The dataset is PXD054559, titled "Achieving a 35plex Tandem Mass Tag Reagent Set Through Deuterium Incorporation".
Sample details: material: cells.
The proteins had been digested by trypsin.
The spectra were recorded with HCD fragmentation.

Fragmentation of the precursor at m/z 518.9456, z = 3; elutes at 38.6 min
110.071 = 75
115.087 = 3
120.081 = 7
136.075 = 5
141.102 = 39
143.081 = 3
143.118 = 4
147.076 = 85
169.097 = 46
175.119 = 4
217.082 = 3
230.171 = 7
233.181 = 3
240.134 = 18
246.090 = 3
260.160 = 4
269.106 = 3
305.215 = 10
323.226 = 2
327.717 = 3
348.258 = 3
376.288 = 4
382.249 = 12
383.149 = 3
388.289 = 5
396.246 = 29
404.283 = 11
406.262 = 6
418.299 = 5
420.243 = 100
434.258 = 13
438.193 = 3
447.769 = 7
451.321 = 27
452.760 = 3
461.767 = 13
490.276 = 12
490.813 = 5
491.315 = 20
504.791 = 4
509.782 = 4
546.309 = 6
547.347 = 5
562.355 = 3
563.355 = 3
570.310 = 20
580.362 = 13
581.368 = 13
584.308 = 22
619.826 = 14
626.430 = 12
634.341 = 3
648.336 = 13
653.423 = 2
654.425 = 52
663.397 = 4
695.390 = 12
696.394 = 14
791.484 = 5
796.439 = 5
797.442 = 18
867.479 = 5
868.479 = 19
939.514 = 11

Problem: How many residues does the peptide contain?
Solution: Length: 12 residues.

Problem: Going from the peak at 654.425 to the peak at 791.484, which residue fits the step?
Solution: Spacing 137.059 -> histidine (H), residue mass 137.059.

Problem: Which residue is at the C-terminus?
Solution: The residue is glutamine (Q).

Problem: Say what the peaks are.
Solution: y1 +Q (147.076), y2 +L (260.160), b1 +(+304.21)-V (404.283), b3 +LH (654.425), b3²⁺ (327.717), b4 +H (791.484), b4²⁺ (396.246), b5²⁺ +M (461.767), b6²⁺ +G (490.276), b8²⁺ +GM (584.308), b9²⁺ +A (619.826), b10²⁺ +G (648.336), b5-H2O²⁺ (452.760), b7-H2O²⁺ (509.782), a1 (376.288), a3 (626.430), int MGG (246.090), int HM (269.106), int HMGG (383.149), immonium H (110.071), intact tag (305.215)

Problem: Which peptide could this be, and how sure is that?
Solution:
#1 (+304.21)-VLHHMGGMAGLQ 0.99

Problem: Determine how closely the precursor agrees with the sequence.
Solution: From the calculated m/z, 518.9450, an error of +1.2 ppm follows.

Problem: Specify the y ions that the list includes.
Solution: y1 and y2.

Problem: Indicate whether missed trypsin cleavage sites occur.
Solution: The peptide contains none.

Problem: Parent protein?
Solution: Signal recognition particle subunit SRP54 (SRP54, P61011), residues 470 to 481.